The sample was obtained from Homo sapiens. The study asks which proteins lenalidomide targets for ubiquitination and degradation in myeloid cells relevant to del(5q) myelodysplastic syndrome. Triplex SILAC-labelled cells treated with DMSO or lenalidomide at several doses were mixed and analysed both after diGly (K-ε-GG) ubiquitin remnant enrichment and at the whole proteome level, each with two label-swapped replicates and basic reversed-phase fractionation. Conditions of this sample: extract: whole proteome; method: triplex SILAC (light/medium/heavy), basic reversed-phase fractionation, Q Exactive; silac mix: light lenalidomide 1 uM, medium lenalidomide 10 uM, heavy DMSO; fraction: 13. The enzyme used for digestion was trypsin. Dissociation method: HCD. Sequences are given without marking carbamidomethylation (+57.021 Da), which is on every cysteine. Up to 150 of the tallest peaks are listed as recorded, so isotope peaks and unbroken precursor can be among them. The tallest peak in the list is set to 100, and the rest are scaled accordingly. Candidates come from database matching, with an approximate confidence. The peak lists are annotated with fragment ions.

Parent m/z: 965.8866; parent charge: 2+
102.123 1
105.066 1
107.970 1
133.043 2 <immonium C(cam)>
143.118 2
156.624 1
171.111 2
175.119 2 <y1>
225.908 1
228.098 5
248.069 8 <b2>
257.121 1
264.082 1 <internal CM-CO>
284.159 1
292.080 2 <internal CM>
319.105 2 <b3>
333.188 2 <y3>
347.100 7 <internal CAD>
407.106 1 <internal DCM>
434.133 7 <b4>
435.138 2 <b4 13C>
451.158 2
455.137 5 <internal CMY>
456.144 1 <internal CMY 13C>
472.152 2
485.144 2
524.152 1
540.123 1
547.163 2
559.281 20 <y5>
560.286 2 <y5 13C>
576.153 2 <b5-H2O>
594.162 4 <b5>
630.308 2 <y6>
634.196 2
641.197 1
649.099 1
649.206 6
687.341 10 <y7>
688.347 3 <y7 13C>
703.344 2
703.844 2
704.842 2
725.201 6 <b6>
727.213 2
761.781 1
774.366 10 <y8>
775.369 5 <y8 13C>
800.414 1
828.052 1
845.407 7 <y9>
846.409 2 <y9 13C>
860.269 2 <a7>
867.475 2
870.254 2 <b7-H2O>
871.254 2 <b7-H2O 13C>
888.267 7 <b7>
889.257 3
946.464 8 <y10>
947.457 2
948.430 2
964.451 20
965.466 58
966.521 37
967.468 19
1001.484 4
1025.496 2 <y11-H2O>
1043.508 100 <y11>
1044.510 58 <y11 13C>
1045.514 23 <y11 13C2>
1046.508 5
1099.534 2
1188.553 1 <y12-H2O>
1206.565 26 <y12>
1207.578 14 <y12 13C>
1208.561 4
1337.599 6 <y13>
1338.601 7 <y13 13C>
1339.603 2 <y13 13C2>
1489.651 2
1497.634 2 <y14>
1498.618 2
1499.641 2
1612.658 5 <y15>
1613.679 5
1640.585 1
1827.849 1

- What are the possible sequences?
  SCADCMYPTASGAPEASR
Posterior probability: 0.99

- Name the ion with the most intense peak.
  m/z 1043.508 is assigned as y11, that is, the last 11 residues (PTASGAPEASR), charge 1+.

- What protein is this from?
  Protein phosphatase Slingshot homolog 1 (SSH1, Q8WYL5), residues 648 to 665.

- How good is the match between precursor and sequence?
  A theoretical m/z of 965.8900 puts the error at -3.6 ppm.

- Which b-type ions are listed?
  b2, b3, b4, b5, b6 and b7.